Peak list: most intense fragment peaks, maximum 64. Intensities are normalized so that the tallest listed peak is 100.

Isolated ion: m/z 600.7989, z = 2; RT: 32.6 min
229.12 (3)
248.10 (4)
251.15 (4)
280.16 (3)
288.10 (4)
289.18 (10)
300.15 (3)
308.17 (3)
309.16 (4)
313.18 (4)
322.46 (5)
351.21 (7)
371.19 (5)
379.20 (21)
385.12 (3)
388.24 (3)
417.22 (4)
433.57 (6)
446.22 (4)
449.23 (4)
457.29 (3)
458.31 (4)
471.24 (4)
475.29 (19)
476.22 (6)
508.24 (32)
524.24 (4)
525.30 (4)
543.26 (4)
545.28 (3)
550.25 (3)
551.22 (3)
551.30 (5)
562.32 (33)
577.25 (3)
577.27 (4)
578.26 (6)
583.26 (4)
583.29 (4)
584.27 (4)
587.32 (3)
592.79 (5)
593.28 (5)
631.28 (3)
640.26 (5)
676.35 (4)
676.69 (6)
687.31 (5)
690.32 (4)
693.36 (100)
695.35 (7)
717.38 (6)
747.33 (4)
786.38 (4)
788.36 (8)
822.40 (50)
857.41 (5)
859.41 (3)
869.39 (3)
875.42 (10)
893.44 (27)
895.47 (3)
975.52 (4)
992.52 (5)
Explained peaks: 693.36 (y7); 822.40 (y8); 562.32 (y6); 508.24 (b5); 893.44 (y9); 379.20 (b4); 475.29 (y5); 875.42 (y9-H2O); 992.52 (y10); 300.15 (int VAE); 308.17 (b3); 280.16 (a3); 545.28 (y11++)
Proposed sequence: (pyro)-QPVAEMSSVAAK
Match probability: 99%
Precursor mass error: -2.0 ppm; Matched intensity: 58%; Cleavages seen: 7 of 11; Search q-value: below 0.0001; Species: Caulobacter vibrioides; Observed mass: 1199.583 Da; Order taken from the database: S8-K12

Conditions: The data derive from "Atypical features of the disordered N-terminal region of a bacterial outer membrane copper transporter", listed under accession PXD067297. Source organism: Caulobacter vibrioides NA1000. Sample conditions: strain: NA1000; medium: PYE. Digestion: trypsin. Instrument used: timsTOF Pro.